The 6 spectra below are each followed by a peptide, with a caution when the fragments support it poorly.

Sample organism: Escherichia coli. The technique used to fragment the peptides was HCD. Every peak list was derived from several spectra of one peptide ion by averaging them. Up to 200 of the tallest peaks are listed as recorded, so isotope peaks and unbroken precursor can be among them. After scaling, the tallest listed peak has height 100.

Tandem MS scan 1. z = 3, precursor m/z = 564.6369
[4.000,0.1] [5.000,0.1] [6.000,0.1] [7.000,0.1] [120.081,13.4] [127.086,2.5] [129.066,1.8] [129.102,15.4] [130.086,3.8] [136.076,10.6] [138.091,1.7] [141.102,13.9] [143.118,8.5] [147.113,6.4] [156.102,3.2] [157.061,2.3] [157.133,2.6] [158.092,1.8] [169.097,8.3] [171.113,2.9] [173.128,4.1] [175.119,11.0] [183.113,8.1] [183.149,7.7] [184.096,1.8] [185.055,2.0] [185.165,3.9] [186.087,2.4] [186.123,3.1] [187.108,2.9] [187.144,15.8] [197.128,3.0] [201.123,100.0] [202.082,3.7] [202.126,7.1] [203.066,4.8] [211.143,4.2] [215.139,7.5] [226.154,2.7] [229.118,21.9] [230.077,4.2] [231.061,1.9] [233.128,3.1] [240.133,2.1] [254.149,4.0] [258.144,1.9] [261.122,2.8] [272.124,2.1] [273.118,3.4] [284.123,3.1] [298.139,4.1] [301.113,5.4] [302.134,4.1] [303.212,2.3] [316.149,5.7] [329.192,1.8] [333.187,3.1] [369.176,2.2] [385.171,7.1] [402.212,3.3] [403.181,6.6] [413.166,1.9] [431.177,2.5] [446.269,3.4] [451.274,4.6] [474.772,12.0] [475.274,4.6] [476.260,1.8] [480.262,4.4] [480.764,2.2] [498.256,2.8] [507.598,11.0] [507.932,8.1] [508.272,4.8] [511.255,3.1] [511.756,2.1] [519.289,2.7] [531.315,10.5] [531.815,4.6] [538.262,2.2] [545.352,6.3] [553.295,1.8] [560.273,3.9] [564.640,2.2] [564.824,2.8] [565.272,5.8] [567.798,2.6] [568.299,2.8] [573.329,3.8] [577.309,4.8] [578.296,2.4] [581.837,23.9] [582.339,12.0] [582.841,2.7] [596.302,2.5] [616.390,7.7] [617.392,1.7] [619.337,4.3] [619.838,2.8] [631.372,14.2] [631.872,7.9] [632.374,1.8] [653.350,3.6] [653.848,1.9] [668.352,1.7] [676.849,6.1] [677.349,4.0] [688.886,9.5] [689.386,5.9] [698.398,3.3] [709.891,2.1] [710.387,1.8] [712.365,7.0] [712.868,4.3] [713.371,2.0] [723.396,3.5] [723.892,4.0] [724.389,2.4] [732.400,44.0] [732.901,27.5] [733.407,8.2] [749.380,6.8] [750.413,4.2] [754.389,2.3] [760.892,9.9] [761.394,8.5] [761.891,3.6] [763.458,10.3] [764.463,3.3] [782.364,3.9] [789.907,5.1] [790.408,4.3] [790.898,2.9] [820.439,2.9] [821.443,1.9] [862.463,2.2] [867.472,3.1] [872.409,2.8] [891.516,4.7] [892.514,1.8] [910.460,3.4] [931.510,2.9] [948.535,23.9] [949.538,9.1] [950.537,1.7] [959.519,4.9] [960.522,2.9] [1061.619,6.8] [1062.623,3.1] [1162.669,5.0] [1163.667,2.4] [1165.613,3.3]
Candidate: LN(deam)NALAAIKADGTYQK [99%]
Modified residues: deamidation on N2; Molecular formula: C74H122N20O25
Marked peaks: y(1) (147.113), y(2) 2+ (138.091), y(5) (596.302), y(7) (782.364), y(8) (910.460), y(11) (1165.613), y(14) 2+ (732.400), y(15) 2+ (789.907), b(2) (229.118), b(12) 2+ (577.309), y(1)-H2O (129.102), y(1)-NH3 (130.086), y(2)-NH3 (258.144), y(5)-H2O (578.296), y(14)-H2O 2+ (723.396), a(2) (201.123), precursor 3+ (564.640), N(deam)NA internal (301.113), Y immonium (136.076), a(2) iso1 (202.126), y(14)-H2O 2+ iso1 (723.892), y(14)-H2O 2+ iso2 (724.389), y(14) 2+ iso1 (732.901), y(14) 2+ iso2 (733.407), y(15) 2+ iso1 (790.408), y(15) 2+ iso2 (790.898)

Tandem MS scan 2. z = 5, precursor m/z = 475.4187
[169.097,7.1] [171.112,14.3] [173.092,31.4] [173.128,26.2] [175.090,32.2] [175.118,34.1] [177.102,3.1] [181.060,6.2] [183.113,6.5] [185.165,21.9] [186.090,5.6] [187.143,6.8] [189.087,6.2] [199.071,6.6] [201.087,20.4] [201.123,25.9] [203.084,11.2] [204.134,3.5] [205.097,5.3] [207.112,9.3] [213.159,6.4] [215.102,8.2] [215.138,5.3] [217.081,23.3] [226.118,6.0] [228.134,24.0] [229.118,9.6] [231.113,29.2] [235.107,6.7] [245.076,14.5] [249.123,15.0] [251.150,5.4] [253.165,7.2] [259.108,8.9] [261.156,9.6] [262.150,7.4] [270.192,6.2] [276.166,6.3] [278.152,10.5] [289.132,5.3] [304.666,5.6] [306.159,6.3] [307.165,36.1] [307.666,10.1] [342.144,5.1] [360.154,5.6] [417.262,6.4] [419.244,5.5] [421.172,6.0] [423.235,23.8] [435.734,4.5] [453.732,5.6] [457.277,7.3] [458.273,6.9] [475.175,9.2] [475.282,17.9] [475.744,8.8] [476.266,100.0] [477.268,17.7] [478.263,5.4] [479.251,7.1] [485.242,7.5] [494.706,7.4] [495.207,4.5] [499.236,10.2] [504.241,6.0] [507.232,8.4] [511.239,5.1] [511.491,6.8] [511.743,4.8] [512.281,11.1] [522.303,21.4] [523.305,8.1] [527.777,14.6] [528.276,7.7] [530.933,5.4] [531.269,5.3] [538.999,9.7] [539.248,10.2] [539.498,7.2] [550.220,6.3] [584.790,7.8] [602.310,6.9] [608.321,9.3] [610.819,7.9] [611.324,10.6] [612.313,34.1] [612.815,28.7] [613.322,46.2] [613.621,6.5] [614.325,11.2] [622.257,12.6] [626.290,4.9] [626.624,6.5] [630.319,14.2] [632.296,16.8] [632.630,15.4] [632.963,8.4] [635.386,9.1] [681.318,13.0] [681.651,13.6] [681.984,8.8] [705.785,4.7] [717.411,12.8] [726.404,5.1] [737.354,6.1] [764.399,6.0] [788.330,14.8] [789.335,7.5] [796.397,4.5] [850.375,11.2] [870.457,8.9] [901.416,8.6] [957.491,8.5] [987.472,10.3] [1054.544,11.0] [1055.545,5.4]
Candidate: MAEFGSC(cam)HRNEPSGSLHGLMR [99%]
Modified residues: carbamidomethylation on C7; Molecular formula: C97H153N33O31S3
Marked peaks: y(1) (175.118), y(2) (306.159), y(3) (419.244), y(5) (613.322), y(5) 2+ (307.165), y(6) (726.404), y(8) (870.457), y(8) 2+ (435.734), y(9) (957.491), y(9) 2+ (479.251), y(10) (1054.544), y(10) 2+ (527.777), y(14) 3+ (530.933), y(17) 3+ (632.296), y(18) 3+ (681.318), b(2) (203.084), y(2)-NH3 (289.132), a(2) (175.090), EFGS internal (421.172), y(5) 2+ iso1 (307.666), y(10) 2+ iso1 (528.276), y(14) 3+ iso1 (531.269), y(5) iso1 (614.325), y(17) 3+ iso1 (632.630), y(17) 3+ iso2 (632.963), y(18) 3+ iso1 (681.651), y(18) 3+ iso2 (681.984), y(10) iso1 (1055.545)

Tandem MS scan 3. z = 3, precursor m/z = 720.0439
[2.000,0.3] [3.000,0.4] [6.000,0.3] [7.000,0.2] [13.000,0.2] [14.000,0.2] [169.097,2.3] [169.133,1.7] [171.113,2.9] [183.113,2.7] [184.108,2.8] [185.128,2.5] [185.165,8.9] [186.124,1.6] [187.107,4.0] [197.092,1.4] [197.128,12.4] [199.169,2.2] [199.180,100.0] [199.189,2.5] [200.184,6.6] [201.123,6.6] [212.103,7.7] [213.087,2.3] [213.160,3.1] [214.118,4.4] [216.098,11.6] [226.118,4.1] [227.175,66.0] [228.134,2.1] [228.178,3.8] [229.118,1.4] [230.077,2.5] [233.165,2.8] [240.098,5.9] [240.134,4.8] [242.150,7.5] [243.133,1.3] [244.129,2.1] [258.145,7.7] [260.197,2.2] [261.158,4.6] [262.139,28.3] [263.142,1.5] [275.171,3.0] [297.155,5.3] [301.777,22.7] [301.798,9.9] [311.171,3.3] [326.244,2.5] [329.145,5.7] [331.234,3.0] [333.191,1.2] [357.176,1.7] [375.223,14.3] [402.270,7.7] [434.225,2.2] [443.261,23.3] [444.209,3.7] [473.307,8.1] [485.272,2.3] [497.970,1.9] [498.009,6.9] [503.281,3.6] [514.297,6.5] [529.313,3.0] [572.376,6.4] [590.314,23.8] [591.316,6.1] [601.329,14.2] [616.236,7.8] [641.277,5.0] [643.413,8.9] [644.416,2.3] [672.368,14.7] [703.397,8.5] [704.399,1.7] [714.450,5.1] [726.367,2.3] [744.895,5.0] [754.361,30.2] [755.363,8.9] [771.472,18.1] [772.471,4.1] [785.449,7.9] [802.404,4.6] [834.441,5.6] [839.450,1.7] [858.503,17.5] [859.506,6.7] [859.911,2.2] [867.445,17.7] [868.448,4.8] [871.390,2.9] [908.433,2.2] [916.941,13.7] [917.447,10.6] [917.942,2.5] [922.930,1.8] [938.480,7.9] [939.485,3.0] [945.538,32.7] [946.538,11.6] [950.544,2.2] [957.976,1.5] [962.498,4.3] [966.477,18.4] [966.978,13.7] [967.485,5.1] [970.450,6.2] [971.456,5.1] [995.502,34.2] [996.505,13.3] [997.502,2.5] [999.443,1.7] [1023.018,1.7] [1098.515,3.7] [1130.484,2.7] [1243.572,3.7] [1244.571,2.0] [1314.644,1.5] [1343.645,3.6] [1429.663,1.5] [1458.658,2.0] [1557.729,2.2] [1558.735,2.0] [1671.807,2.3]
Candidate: LLVNDDQRLEQMISQIDK [99%]
Modified residues: none; Molecular formula: C91H156N26O32S
Marked peaks: y(2) (262.139), y(3) (375.223), y(4) (503.281), y(5) (590.314), y(6) (703.397), y(7) (834.441), y(8) (962.498), y(12) 2+ (744.895), y(13) 2+ (802.404), y(15) 2+ (916.941), y(16) 2+ (966.477), y(17) 2+ (1023.018), b(2) (227.175), b(3) (326.244), y(2)-H2O (244.129), y(4)-H2O (485.272), y(15)-NH3 2+ (908.433), a(2) (199.180), VND internal (329.145), QID internal (357.176), SQID internal (444.209), a(2) iso1 (200.184), b(2) iso1 (228.178), y(2) iso1 (263.142), y(5) iso1 (591.316), y(6) iso1 (704.399), y(15) 2+ iso1 (917.447), y(15) 2+ iso2 (917.942), y(16) 2+ iso1 (966.978), y(16) 2+ iso2 (967.485)

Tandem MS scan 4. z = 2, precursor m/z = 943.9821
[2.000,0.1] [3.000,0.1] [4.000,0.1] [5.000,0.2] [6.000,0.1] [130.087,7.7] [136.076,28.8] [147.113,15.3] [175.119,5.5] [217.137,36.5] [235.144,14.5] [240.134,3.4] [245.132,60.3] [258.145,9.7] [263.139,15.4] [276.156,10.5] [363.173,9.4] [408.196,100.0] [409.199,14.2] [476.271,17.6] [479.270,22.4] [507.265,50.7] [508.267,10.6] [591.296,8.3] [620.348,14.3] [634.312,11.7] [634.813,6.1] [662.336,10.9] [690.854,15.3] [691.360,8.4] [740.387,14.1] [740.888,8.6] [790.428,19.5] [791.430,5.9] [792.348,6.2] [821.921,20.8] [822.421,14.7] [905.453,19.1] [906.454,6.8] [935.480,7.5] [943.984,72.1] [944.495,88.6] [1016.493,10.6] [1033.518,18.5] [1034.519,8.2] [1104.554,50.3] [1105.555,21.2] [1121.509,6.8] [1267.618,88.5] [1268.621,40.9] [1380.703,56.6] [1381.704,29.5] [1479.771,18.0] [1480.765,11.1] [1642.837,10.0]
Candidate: MLYVIYAQDKADSLEK [99%]
Modified residues: none; Molecular formula: C85H135N19O27S
Marked peaks: y(1) (147.113), y(2) (276.156), y(4) (476.271), y(5) (591.296), y(6) (662.336), y(7) (790.428), y(8) (905.453), y(9) (1033.518), y(10) (1104.554), y(11) (1267.618), y(11) 2+ (634.312), y(12) (1380.703), y(12) 2+ (690.854), y(13) (1479.771), y(13) 2+ (740.387), y(14) (1642.837), y(14) 2+ (821.921), b(2) (245.132), b(3) (408.196), b(4) (507.265), b(5) (620.348), y(1)-NH3 (130.087), y(2)-H2O (258.145), y(9)-NH3 (1016.493), a(2) (217.137), a(4) (479.270), precursor 2+ (943.984), YV-CO internal (235.144), YV internal (263.139), YAQ internal (363.173), Y immonium (136.076), b(3) iso1 (409.199), b(4) iso1 (508.267), y(11) 2+ iso1 (634.813), y(12) 2+ iso1 (691.360), y(13) 2+ iso1 (740.888), y(7) iso1 (791.430), y(14) 2+ iso1 (822.421), y(8) iso1 (906.454), precursor 2+ iso1 (944.495), y(9) iso1 (1034.519), y(10) iso1 (1105.555), y(11) iso1 (1268.621), y(12) iso1 (1381.704), y(13) iso1 (1480.765)

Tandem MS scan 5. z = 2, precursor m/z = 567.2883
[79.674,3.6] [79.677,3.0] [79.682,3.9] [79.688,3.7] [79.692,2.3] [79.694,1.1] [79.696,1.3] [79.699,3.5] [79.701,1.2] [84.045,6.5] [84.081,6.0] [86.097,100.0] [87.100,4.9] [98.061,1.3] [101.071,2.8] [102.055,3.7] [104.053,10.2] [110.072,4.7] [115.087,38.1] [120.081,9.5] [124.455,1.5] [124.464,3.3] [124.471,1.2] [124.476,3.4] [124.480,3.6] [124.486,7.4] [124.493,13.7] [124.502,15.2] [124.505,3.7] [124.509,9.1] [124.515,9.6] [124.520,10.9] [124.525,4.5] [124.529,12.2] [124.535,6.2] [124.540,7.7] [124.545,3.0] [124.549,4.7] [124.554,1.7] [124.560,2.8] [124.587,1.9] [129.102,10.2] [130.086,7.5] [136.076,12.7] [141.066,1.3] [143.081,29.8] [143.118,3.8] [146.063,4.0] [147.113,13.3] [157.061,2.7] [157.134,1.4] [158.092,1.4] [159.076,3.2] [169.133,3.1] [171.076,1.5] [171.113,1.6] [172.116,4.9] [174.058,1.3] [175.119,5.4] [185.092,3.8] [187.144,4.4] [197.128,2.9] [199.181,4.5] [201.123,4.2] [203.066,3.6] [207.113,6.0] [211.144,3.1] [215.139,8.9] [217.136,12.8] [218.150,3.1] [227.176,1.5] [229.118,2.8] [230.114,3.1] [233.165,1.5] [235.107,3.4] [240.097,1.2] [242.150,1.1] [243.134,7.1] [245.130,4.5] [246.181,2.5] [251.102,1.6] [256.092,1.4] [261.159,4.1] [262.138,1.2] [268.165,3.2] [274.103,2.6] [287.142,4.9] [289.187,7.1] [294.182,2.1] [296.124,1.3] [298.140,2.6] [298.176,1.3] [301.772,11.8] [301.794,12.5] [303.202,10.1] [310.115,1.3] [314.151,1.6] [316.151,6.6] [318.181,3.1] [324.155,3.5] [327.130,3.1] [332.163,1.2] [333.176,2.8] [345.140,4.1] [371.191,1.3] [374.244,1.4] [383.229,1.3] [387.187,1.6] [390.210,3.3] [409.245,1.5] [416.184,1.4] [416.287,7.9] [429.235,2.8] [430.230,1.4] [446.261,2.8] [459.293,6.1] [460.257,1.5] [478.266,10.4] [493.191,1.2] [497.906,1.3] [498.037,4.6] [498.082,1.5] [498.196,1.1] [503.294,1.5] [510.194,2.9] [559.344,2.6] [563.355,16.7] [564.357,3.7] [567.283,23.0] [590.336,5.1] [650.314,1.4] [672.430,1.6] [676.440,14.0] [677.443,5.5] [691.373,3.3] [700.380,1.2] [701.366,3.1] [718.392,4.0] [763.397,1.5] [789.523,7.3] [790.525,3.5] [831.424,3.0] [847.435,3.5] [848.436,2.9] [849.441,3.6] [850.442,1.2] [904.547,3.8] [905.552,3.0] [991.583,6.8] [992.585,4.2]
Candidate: (ac)-MLEQMGIAAK [99%]
Modified residues: acetylation on the N-terminus; Molecular formula: C48H84N12O15S2
Marked peaks: y(1) (147.113), y(2) (218.150), y(3) (289.187), y(5) (459.293), y(6) (590.336), y(7) (718.392), y(8) (847.435), b(1) (174.058), b(2) (287.142), b(3) (416.184), y(1)-H2O (129.102), y(1)-NH3 (130.086), y(2)-NH3 (201.123), y(7)-NH3 (701.366), a(1) (146.063), precursor 2+ (567.283), GIA internal (242.150), LEQ internal (371.191), E-H2O immonium (84.045), K-NH3 immonium (84.081), L/I immonium (86.097), Q immonium (101.071), E immonium (102.055), M immonium (104.053), L/I immonium iso1 (87.100), y(8) iso1 (848.436)

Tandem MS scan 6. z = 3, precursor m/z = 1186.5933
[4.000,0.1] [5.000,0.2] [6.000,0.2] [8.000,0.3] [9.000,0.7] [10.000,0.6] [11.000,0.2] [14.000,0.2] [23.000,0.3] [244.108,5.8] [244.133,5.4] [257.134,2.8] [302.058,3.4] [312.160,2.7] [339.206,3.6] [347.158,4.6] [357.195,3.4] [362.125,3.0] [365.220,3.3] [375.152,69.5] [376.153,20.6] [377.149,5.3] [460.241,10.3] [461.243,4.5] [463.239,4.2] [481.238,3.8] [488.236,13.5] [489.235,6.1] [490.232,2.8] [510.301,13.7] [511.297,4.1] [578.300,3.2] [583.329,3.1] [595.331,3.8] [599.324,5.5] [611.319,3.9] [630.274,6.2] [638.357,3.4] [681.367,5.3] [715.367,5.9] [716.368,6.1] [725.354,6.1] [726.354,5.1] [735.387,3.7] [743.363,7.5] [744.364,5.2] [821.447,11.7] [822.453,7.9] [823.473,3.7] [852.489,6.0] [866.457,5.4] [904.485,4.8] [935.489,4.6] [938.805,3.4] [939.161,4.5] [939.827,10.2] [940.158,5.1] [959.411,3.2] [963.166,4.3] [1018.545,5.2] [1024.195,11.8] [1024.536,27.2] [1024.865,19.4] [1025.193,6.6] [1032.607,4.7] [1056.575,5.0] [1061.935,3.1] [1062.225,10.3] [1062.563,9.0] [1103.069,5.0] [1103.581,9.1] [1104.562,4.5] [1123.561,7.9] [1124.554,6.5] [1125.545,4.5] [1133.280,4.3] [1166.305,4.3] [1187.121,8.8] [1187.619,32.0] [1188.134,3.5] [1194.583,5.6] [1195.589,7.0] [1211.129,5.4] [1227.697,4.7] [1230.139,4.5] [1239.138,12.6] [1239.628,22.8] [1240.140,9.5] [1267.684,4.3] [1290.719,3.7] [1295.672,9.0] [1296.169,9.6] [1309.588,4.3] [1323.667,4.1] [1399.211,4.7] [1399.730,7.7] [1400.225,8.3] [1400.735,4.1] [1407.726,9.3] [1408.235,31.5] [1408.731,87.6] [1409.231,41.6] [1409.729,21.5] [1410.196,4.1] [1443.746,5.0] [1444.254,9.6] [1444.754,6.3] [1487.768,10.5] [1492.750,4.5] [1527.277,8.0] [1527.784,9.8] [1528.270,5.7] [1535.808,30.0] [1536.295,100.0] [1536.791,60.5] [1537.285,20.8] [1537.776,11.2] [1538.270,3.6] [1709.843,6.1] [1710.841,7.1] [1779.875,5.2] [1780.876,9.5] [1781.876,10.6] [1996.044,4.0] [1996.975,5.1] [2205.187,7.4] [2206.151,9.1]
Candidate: MGWLPSAPQLGTNPLTIAGEAEKAGMN(deam)PVDYTVK [65%]; or MGWLPSAPQLGTN(deam)PLTIAGEAEKAGMNPVDYTVK [20%]
Marked peaks, assuming the first: y(4) (510.301), y(7) (821.447), y(11) (1195.589), y(12) (1323.667), y(16) (1709.843), y(17) (1780.876), y(21) (2205.187), y(21) 2+ (1103.069), y(24) 2+ (1239.138), y(25) 2+ (1295.672), y(27) 2+ (1408.235), y(28) 2+ (1443.746), y(30) 2+ (1535.808), b(3) (375.152), b(4) (488.236), b(7) (743.363), b(12) (1239.628), y(8)-NH3 2+ (460.241), y(24)-H2O 2+ (1230.139), y(27)-H2O 2+ (1399.211), y(30)-NH3 2+ (1527.277), b(7)-H2O (725.354), b(28)-H2O 2+ (1408.731), a(3) (347.158), a(7) (715.367), GW internal (244.108), N(deam)PV internal (312.160), PQL internal (339.206), GWL internal (357.195), PQLGTN internal (611.319), b(3) iso1 (376.153), b(4) iso1 (489.235), b(4) iso2 (490.232), y(4) iso1 (511.297), b(7)-H2O iso1 (726.354), b(7) iso1 (744.364), y(7) iso1 (822.453), y(21) 2+ iso1 (1103.581), y(25) 2+ iso1 (1296.169), y(27)-H2O 2+ iso1 (1399.730), y(27)-H2O 2+ iso2 (1400.225), y(27)-H2O 2+ iso3 (1400.735), b(28)-H2O 2+ iso1 (1409.231), b(28)-H2O 2+ iso2 (1409.729), y(28) 2+ iso1 (1444.254), y(28) 2+ iso2 (1444.754), y(30)-NH3 2+ iso1 (1527.784), y(30)-NH3 2+ iso2 (1528.270), y(30) 2+ iso1 (1536.295), y(30) 2+ iso2 (1536.791), y(30) 2+ iso3 (1537.285), y(16) iso1 (1710.841), y(17) iso1 (1781.876)